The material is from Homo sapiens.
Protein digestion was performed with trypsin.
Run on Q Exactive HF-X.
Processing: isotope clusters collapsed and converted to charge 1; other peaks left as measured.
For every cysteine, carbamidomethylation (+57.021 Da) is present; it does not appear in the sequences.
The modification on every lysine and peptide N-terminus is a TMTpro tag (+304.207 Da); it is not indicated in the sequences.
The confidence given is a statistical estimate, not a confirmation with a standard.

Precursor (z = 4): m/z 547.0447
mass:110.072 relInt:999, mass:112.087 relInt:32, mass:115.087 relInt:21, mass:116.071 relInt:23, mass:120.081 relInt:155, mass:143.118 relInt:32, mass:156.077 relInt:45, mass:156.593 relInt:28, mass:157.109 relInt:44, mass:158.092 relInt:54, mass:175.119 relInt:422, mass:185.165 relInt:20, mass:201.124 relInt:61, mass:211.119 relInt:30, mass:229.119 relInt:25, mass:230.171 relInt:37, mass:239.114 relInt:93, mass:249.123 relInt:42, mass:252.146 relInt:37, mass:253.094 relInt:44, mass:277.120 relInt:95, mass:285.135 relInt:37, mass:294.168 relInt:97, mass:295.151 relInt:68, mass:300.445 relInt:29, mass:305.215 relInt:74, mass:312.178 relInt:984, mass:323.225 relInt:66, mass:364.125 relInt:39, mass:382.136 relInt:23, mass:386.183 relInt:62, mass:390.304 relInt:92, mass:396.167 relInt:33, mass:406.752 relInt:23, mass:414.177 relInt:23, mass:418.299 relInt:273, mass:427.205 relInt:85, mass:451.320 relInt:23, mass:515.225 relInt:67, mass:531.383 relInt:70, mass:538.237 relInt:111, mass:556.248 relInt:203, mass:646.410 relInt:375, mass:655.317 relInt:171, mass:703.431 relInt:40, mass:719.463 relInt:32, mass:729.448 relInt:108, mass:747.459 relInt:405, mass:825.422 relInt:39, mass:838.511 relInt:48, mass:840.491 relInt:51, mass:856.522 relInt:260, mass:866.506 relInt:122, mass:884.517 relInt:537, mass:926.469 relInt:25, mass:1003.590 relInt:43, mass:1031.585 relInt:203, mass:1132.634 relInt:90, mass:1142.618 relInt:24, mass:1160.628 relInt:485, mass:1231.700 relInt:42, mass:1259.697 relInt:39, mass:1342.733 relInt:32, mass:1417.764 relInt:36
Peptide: IIDTHFEVTGLVEDHR
Match probability: 99%
Formula: C91[13C]7H154N24[15N]2O30
Calculated mass: 2184.1500 Da
Precursor mass error: -0.1 ppm
Matched intensity: 94%
Bonds covered: 15 of 15
From protein: Titin (TTN, Q8WZ42)
Organism: Homo sapiens
Precursor neutral mass: 2184.150 Da
Cleavage: one end was not made by the enzyme
Residues whose order the peaks leave open: none
Peak annotations:
| m/z | ion |
|---|---|
| 175.12 | y1+ |
| 312.18 | y2+ |
| 156.59 | y2++ |
| 427.21 | y3+ |
| 556.25 | y4+ |
| 655.32 | y5+ |
| 825.42 | y7+ |
| 926.47 | y8+ |
| 418.30 | b1+ |
| 531.38 | b2+ |
| 646.41 | b3+ |
| 747.46 | b4+ |
| 884.52 | b5+ |
| 1031.59 | b6+ |
| 1160.63 | b7+ |
| 1259.70 | b8+ |
| 1417.76 | b10+ |
| 157.11 | y1-H2O+ |
| 158.09 | y1-NH3+ |
| 294.17 | y2-H2O+ |
| 295.15 | y2-NH3+ |
| 538.24 | y4-H2O+ |
| 729.45 | b4-H2O+ |
| 866.51 | b5-H2O+ |
| 1142.62 | b7-H2O+ |
| 1342.73 | b9-H2O+ |
| 390.30 | a1+ |
| 719.46 | a4+ |
| 856.52 | a5+ |
| 1003.59 | a6+ |
| 1132.63 | a7+ |
| 1231.70 | a8+ |
| 201.12 | int VT |
| 211.12 | int TH-CO |
| 229.12 | int ID |
| 239.11 | int TH |
| 249.12 | int FE-CO |
| 253.09 | int DH |
| 277.12 | int FE |
| 285.14 | int HF |
| 364.13 | int EDH-H2O |
| 382.14 | int EDH |
| 386.18 | int THF |
| 396.17 | int HFE-H2O |
| 414.18 | int HFE |
| 515.23 | int THFE |
| 110.07 | imm(H) |
| 112.09 | imm(R-NH3) |
| 120.08 | imm(F) |
| 305.22 | tag ion |